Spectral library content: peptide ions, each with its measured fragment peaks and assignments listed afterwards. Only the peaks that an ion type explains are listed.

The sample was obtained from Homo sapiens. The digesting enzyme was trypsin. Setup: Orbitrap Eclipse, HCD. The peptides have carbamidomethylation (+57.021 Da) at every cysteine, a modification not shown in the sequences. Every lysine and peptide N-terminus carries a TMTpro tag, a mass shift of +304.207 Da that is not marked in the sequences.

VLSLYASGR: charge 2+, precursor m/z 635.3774
136.08	646	Y immonium
158.09	406	y1-NH3+
175.12	613	y1+
215.11	134	y2-NH3+
232.14	223	y2+
302.15	371	y3-NH3+
305.21	465	whole tag
319.17	294	y3+
364.19	167	internal-SLY
373.18	148	y4-NH3+
376.29	396	a1+
390.21	320	y4+
404.28	810	b1+
435.22	138	internal-SLYA
517.37	297	b2+
536.25	192	y5-NH3+
553.27	302	y5+
586.39	148	b3-H2O+
604.40	724	b3+
666.36	148	y6+
699.47	185	b4-H2O+
717.48	999	b4+
753.39	421	y7+
866.47	620	y8+
880.54	357	b5+
951.58	241	b6+
Certainty: firm

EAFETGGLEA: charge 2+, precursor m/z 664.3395
120.08	219	F immonium
143.12	137	internal-GL-CO
159.08	99	internal-TG
171.11	47	internal-GL
201.09	668	y2-H2O+
215.14	70	internal-LE-CO
216.10	160	internal-TGG
219.10	55	y2+
228.13	37	internal-GGL
243.13	119	internal-LE
277.12	43	internal-FE
305.21	111	whole tag
329.18	25	internal-TGGL
406.26	80	a1+
434.26	433	b1+
477.30	61	a2+
487.28	33	b2-H2O+
505.29	749	b2+
624.37	155	a3+
634.35	33	b3-H2O+
652.36	801	b3+
753.41	124	a4+
781.40	709	b4+
854.46	29	a5+
864.44	55	b5-H2O+
882.45	144	b5+
921.46	49	b6-H2O+
939.47	236	b6+
968.50	82	a7+
978.48	91	b7-H2O+
996.49	999	b7+
1081.58	47	a8+
1109.58	39	b8+
Certainty: firm